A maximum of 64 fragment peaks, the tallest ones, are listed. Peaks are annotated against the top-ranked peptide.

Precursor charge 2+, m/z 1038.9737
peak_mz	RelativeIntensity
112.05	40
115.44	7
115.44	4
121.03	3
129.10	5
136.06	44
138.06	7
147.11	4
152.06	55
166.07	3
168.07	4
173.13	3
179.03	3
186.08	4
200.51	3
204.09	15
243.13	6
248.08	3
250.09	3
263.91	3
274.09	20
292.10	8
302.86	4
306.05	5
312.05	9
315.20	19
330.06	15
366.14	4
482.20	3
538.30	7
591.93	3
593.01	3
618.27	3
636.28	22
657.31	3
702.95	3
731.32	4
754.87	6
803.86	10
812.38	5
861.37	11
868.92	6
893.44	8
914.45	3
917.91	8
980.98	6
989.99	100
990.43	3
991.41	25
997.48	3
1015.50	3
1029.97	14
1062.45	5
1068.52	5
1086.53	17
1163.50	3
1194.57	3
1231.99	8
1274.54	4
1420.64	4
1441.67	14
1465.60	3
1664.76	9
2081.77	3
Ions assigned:
- 147.11: y1
- 315.20: y3
- 482.20: y4
- 636.28: y6
- 991.41: y9
- 1062.45: y10
- 1163.50: y11
- 1420.64: y13
- 803.86: y15(2+)
- 861.37: y16(2+)
- 917.91: y17(2+)
- 243.13: b2
- 657.31: b6
- 914.45: b8
- 1015.50: b9
- 1086.53: b10
- 1441.67: b13
- 129.10: y1-H2O
- 538.30: y6-H3PO4
- 618.27: y6-H2O
- 893.44: y9-H3PO4
- 1194.57: y12-H3PO4
- 1274.54: y12-H2O
- 754.87: y15-H3PO4(2+)
- 812.38: y16-H3PO4(2+)
- 868.92: y17-H3PO4(2+)
- 997.48: b9-H2O
- 1068.52: b10-H2O
- 1664.76: b16-H3PO4
- 989.99: parent-H3PO4(2+)
- 1029.97: parent-H2O(2+)
Peptide call: LELDGEKETAPEEPGS[Phospho]PAK
How sure: 99%
Close rivals: nothing close
PTMs: phosphorylation on S16 | Intensity explained: 52% | Bond coverage: 11 of 18 | Protein's organism: Homo sapiens

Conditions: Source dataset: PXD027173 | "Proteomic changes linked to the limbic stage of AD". Taxon: Homo sapiens. The sample: material: brain tissue, entorhinal cortex; clinical group: Alzheimer's disease (Braak stage III-IV); extract: Fe(III)-IMAC phosphopeptide enrichment. For digestion, trypsin was used. MS2 spectra: HCD, acquired on Q Exactive HF.